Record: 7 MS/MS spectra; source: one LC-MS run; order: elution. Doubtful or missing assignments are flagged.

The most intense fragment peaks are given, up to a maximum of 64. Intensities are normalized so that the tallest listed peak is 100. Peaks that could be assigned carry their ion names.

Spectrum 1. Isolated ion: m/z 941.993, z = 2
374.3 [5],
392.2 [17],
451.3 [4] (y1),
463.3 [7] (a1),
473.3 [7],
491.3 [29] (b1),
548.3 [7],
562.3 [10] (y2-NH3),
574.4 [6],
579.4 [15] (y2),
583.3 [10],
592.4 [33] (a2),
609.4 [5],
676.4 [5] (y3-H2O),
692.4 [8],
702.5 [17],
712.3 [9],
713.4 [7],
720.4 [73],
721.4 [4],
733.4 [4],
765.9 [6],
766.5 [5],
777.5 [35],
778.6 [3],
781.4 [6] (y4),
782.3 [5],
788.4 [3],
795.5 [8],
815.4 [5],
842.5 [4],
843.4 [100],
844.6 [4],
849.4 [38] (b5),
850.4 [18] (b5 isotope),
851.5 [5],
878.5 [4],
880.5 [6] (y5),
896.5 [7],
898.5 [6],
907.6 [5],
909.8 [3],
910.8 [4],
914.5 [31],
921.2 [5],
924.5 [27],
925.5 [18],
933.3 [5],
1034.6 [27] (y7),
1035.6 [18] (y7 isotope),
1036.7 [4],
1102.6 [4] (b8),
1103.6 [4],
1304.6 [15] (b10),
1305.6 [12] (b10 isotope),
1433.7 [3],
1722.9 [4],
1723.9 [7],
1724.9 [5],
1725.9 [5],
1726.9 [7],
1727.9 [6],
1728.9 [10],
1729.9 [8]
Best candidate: [+304.2071]-WEGGDPGVSN[+0.9840]QK[+304.2071]
How sure: 98%
Other possibilities: n/a
Bonds covered: 6 of 11; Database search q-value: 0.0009; Order taken from the database: E2-D5, P6-G7, S9-N10

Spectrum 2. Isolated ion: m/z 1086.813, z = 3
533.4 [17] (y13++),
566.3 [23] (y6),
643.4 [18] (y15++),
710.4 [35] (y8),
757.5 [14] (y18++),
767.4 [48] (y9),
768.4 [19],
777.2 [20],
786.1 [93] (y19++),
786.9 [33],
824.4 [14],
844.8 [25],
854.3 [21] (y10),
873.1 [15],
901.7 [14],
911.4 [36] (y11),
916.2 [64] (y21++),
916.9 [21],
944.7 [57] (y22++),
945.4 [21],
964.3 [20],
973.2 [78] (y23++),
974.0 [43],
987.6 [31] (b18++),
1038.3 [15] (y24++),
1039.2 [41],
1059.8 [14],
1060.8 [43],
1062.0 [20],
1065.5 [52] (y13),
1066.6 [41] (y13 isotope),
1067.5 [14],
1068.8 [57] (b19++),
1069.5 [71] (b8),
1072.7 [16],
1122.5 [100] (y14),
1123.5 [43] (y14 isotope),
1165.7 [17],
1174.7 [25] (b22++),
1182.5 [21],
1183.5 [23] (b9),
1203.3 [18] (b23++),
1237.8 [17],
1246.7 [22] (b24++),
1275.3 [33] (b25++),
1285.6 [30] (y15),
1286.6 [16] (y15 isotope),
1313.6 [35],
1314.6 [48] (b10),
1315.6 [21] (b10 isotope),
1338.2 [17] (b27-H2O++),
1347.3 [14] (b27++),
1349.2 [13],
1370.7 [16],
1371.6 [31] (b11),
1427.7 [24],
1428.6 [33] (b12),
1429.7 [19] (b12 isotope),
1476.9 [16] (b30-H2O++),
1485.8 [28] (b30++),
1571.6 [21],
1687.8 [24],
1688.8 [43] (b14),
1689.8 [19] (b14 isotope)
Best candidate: [+304.2071]-SGN[+0.9840]FGGSR[+0.9840]NMGGPYGGGNYGPGGSGGSGGYGGR
How sure: 80%
Other possibilities: [+304.2071]-SGNFGGSR[+0.9840]NMGGPYGGGN[+0.9840]YGPGGSGGSGGYGGR (10%); [+304.2071]-SGNFGGSR[+0.9840]N[+0.9840]MGGPYGGGNYGPGGSGGSGGYGGR (5%)
These differ only in where the modification sits.

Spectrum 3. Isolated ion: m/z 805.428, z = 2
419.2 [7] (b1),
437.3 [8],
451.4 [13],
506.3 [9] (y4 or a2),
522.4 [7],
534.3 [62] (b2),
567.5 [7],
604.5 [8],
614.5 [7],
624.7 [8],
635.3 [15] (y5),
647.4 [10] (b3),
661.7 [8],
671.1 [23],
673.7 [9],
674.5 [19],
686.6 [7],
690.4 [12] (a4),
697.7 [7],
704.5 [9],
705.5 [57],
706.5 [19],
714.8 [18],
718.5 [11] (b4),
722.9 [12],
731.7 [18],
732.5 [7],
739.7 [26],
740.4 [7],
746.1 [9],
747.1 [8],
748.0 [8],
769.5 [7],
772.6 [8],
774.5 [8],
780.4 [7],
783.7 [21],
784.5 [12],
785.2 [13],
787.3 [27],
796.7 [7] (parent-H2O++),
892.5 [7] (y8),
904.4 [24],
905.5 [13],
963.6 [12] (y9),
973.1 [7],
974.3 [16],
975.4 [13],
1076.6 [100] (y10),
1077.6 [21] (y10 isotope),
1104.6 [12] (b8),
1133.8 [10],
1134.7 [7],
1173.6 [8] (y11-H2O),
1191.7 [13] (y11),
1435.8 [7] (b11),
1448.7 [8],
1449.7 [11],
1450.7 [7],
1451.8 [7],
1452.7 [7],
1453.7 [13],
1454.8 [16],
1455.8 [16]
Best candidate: [+304.2071]-NN[+0.9840]LAGAEELFAR
How sure: 98%
Other possibilities: n/a
Bonds covered: 7 of 11; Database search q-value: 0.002; Order taken from the database: G5-E7, L9-A11

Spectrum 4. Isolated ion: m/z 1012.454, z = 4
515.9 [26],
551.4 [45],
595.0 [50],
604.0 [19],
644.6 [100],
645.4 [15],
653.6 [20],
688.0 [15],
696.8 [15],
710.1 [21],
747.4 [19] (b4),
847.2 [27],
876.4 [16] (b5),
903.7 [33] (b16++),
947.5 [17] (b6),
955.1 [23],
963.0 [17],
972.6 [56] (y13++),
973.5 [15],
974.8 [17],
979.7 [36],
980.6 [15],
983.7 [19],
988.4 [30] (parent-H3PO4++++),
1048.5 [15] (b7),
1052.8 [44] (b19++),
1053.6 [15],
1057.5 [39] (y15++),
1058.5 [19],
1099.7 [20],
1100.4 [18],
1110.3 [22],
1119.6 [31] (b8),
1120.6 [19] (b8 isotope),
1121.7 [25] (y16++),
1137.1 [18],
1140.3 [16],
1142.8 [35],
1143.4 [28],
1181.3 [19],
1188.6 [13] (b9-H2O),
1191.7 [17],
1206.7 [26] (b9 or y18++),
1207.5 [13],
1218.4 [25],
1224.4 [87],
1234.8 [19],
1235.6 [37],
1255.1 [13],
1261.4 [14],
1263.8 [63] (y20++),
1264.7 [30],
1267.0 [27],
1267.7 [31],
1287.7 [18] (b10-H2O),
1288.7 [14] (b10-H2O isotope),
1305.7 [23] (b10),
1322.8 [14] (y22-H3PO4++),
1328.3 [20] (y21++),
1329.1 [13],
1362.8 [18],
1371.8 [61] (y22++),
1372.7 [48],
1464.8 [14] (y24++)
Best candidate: [+304.2071]-LTVEEATASVSEGGGLQGISM[+15.9949]K[+304.2071]DS[+79.9663]DEEDEEDD
How sure: 55%
Other possibilities: [+304.2071]-LTVEEATASVSEGGGLQGIS[+79.9663]M[+15.9949]K[+304.2071]DSDEEDEEDD (25%); something unlisted (20%)
These differ only in where the modification sits.

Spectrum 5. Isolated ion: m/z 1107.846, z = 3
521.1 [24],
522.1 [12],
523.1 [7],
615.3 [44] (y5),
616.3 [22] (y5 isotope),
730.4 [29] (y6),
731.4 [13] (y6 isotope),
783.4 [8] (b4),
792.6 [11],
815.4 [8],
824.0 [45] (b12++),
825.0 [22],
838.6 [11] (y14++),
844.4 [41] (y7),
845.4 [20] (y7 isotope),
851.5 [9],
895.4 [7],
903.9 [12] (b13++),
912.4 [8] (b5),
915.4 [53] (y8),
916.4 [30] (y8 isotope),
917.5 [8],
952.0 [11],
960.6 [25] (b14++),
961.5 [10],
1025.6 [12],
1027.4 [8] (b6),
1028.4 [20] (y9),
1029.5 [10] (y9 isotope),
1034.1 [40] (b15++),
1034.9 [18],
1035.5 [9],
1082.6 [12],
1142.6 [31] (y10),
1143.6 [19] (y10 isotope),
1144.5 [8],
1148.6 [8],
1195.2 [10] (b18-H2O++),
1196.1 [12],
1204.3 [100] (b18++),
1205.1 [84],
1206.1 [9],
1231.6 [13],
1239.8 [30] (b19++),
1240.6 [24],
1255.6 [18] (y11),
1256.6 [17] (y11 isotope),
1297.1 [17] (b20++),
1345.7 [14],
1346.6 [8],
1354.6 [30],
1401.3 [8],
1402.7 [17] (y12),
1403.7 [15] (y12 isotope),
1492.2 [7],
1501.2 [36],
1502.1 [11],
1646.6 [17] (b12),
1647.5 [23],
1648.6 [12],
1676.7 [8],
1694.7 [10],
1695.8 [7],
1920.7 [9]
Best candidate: [+304.2071]-SDFEEN[+0.9840]GSM[+15.9949]DNVC[+57.0215]LFLNLANDPTIER
How sure: 80%
Other possibilities: [+304.2071]-SDFEENGSM[+15.9949]DN[+0.9840]VC[+57.0215]LFLNLANDPTIER (5%); something unlisted (15%)
These differ only in where the modification sits.

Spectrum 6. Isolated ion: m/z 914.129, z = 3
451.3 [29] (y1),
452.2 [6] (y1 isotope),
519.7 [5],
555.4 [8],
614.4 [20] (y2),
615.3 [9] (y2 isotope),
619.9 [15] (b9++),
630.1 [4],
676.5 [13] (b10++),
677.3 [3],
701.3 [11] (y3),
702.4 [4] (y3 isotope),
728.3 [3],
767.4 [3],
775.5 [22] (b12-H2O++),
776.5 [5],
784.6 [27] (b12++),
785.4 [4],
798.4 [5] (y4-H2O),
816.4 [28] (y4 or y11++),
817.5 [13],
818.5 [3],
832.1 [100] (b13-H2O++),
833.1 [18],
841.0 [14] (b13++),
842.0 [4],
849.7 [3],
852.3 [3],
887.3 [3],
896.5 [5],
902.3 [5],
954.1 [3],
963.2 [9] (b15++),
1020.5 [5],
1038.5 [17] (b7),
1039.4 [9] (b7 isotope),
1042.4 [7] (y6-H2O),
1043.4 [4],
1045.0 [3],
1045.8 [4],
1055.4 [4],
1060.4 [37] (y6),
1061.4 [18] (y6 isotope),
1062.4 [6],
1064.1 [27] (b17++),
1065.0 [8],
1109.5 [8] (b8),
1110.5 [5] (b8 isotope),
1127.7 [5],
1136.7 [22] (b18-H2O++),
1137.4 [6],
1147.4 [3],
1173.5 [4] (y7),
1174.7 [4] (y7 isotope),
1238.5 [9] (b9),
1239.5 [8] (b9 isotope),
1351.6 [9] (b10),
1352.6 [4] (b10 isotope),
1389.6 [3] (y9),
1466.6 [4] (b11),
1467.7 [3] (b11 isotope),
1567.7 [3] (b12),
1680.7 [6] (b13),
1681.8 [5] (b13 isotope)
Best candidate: [+304.2071]-TAFDDAIAELDTLN[+0.9840]EDSYK[+304.2071]
How sure: 95%
Other possibilities: n/a
Bonds covered: 11 of 18; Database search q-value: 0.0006; Order taken from the database: T1-I7, N14-E15

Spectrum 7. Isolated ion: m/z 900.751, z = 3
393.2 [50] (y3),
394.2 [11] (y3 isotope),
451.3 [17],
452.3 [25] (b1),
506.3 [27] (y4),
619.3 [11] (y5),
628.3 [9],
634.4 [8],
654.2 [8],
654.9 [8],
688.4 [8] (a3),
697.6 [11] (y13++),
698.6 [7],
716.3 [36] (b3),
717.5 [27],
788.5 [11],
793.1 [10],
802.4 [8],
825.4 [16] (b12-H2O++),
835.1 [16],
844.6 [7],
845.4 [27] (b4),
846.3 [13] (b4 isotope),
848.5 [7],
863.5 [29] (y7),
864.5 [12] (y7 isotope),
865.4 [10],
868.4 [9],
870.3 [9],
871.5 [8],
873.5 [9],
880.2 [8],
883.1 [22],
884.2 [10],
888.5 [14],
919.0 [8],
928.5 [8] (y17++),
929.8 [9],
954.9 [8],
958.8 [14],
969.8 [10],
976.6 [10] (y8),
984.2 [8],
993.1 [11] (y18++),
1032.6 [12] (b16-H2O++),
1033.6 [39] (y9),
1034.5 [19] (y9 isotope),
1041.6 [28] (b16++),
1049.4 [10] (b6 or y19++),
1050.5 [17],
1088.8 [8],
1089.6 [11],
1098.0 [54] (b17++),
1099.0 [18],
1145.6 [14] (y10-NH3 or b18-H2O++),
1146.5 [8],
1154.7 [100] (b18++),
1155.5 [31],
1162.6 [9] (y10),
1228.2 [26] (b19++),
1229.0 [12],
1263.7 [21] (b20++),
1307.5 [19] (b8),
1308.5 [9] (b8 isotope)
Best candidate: [+304.2071]-FC[+47.9847]LEGM[+15.9949]EESGSEGLDELIFAR
How sure: 85%
Other possibilities: something unlisted (15%)
Bonds covered: 13 of 20; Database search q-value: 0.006; Order taken from the database: C2-L3, G5-E8, S9-S11, D15-E16

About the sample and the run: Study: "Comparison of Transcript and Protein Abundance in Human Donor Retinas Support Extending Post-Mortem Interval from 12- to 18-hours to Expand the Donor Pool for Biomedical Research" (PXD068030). The sample was obtained from Homo sapiens. The study tested whether extending the post-mortem interval from 12 to 18 hours changes transcript and protein abundance in human donor retinas. Paired eyes from 7 donors were used: the right eye retina was preserved at 12 hours and the left eye at 18 hours. Proteins were measured by TMTpro 16-plex quantitative proteomics, with all samples in one multiplex split into high-pH fractions. Recorded for this sample: material: retina (macular punch inferior to fovea); mixed in multiplex: post-mortem interval 12 h and 18 h, 7 donors; fraction: high pH fraction 21% acetonitrile. Enzymatic digestion was performed using trypsin. Recorded with CID fragmentation (instrument: Orbitrap Eclipse). Fragment tolerance: 0.5 m/z.